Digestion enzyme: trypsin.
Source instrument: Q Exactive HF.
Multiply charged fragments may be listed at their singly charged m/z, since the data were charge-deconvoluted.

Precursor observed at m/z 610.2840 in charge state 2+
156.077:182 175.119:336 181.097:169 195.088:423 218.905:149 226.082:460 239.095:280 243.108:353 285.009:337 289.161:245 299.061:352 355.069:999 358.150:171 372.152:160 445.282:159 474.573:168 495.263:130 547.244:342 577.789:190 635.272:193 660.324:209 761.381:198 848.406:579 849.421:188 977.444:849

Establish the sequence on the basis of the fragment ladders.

A precursor at m/z 610.2840 with charge 2+ means a neutral mass of 1218.553 Da.

From the C-terminus, the y series, with water plus one proton (19.018) as its origin:
y1 175.119: +156.101 = R
y2 289.161: +114.042 = N
y4 547.244: +258.083 = maybe E + E
y5 660.324: +113.080 = L/I
y6 761.381: +101.057 = T
y7 848.406: +87.025 = S
y8 977.444: +129.038 = E
Whole peptide (MH+) minus the last y ion: 242.12 = possibly E + L/I, or N + Q

b series | from N-terminus | start H+ (1.007):
b2 243.108: +242.101 = possibly N + Q
b3 372.152: +129.044 = E

These steps get as far as [242.101 Da]ESTL[258.083 Da]NR, leaving the gaps open. Leu and Ile weigh the same, so both are written L.

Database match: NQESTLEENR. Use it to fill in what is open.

- NQ: calculated 242.102, observed 242.101
- EE: calculated 258.085, observed 258.083
The whole peptide comes to 1218.548 Da, against 1218.553 measured.

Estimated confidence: 0.99
Assigned peaks: 175.119 -> y1 | 289.161 -> y2 | 547.244 -> y4 | 660.324 -> y5 | 761.381 -> y6 | 848.406 -> y7 | 977.444 -> y8 | 243.108 -> b2 | 372.152 -> b3 | 226.082 -> b2-NH3